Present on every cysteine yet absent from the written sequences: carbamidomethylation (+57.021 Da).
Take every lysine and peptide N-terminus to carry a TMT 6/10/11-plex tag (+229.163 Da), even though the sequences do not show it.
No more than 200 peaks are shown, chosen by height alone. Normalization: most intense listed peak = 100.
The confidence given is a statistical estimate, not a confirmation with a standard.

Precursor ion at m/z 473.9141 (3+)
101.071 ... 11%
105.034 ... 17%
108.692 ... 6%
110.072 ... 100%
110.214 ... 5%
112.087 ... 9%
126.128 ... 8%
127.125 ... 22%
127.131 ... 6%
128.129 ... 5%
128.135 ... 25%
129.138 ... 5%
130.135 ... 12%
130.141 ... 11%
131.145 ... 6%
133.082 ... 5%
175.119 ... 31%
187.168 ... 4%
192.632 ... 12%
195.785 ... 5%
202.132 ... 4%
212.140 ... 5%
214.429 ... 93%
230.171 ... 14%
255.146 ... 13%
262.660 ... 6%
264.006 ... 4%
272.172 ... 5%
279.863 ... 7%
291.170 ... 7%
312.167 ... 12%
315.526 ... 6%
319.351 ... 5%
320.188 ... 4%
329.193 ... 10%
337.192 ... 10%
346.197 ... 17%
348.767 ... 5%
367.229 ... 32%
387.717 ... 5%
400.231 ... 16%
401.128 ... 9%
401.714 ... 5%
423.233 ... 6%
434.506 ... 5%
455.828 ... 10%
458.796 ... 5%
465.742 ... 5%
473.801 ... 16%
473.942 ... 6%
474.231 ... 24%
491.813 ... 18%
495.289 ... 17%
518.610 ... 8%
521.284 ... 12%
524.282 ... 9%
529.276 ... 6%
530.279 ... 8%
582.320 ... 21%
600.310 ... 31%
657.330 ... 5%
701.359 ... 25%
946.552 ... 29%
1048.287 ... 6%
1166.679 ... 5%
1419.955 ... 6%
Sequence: HQSHTAEAGPR
Est. probability: 99%
Molecular formula: C56[13C]4H95N20[15N]O19 | Monoisotopic mass: 1418.7218 Da | Share of listed intensity explained: 52% | Protein match: Pericentrin (PCNT, O95613) | Location: 2202-2212 | Residues the ladder does not order: none
Fragment matches:
| m/z | ion |
|---|---|
| 110.072 | immonium H |
| 367.229 | b1 |
| 175.119 | y1 |
| 600.310 | y6 |
| 128.135 | reporter ion |
| 701.359 | y7 |
| 127.125 | reporter ion |
| 582.320 | b3 |
| 495.289 | b2 |
| 400.231 | y4 |
| 230.171 | tag ion |
| 255.146 | y2-NH3 |
| 312.167 | y3-NH3 |
| 130.135 | reporter ion |
| 130.141 | reporter ion |
| 101.071 | immonium Q |
| 329.193 | y3 |
| 112.087 | immonium R-NH3 |
| 126.128 | reporter ion |
| 127.131 | reporter ion |
| 529.276 | y5 |
| 131.145 | reporter ion |
| 401.714 | b5-H2O^2 |
| 128.129 | reporter ion |
| 272.172 | y2 |
| 129.138 | reporter ion |

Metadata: The sample comes from Homo sapiens. Conditions of this sample: material: esophageal biopsy; multiplexed: Barrett's esophagus, paired adjacent normal and non-Barrett's control biopsies. Digestion: trypsin. Data were collected on Q Exactive HF-X. These are deconvoluted peaks, so an ion of higher charge, the precursor included, can appear at its 1+ m/z.